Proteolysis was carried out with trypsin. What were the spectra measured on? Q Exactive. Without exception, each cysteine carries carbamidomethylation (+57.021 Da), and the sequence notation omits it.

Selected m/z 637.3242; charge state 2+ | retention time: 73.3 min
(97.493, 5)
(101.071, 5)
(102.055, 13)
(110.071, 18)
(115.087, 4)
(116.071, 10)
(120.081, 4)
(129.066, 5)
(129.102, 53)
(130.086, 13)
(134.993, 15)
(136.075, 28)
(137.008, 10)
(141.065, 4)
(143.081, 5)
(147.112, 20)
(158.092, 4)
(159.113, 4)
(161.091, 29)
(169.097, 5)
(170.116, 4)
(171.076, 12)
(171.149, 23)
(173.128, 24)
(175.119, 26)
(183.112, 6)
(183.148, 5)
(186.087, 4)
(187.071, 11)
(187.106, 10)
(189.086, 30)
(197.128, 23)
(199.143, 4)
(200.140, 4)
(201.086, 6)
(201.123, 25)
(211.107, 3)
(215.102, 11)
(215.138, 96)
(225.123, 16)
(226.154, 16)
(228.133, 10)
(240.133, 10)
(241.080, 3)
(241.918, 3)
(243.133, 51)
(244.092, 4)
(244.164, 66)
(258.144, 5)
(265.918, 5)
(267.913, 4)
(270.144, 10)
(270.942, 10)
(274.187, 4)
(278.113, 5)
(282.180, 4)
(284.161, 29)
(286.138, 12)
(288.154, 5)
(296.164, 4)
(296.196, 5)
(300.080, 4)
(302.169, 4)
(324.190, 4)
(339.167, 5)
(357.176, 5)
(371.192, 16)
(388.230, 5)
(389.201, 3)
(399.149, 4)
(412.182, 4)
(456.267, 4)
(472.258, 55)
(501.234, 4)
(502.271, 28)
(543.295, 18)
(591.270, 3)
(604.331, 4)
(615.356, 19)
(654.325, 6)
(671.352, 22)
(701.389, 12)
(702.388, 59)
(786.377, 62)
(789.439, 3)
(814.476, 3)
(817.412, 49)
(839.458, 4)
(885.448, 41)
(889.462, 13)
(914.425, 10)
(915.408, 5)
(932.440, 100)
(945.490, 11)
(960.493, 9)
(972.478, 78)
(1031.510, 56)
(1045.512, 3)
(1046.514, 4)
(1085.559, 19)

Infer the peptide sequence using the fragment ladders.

At charge 2+, a precursor m/z of 637.3242 gives a neutral mass of 1272.634 Da.

Starting from water plus a proton (19.018), the y series reads from the C-terminus:
y1 147.112: +128.094 = K
y2 244.164: +97.052 = P
y4 472.258: +228.094 = a gap that may be D + L/I, or E + V, or M + P, or N + N (this step gives no order)
y5 543.295: +71.037 = A
y6 671.352: +128.057 = Q
y7 786.377: +115.025 = D
y8 885.448: +99.071 = V
y9 972.478: +87.030 = S
y10 1085.559: +113.081 = L/I
Taking the last y ion from MH+ leaves 188.08 = a gap that may be S + T (this step gives no order)

b ions in order from the N-terminus, measured from a proton (1.007):
b2 189.086: +188.079 = a gap that may be G + M, or S + T (this step gives no order)
b3 302.169: +113.083 = L/I
b4 389.201: +87.032 = S

Partial sequence: <188.079>LSVDQA<228.094>PK. Each L may be isoleucine.

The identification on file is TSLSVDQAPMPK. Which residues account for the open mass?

188.079: TS, 188.080 by calculation
228.094: PM, 228.093 by calculation
Total: 1272.638 Da calculated, 1272.634 Da from the precursor.

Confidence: very strong, 99%
Labelled peaks: 972.478 is y9 | 244.164 is y2 | 786.377 is y7 | 472.258 is y4 | 129.102 is y1-H2O | 885.448 is y8 | 189.086 is b2 | 161.091 is a2 | 284.161 is b3-H2O | 671.352 is y6 | 147.112 is y1 | 1085.559 is y10 | 543.295 is y5 | 226.154 is y2-H2O | 371.192 is b4-H2O | 130.086 is y1-NH3 | 171.076 is b2-H2O | 270.144 is int. SLS-H2O | 654.325 is y6-NH3 | 101.071 is Q immonium | 288.154 is int. SLS | 302.169 is b3 | 412.182 is int. DQAP | 389.201 is b4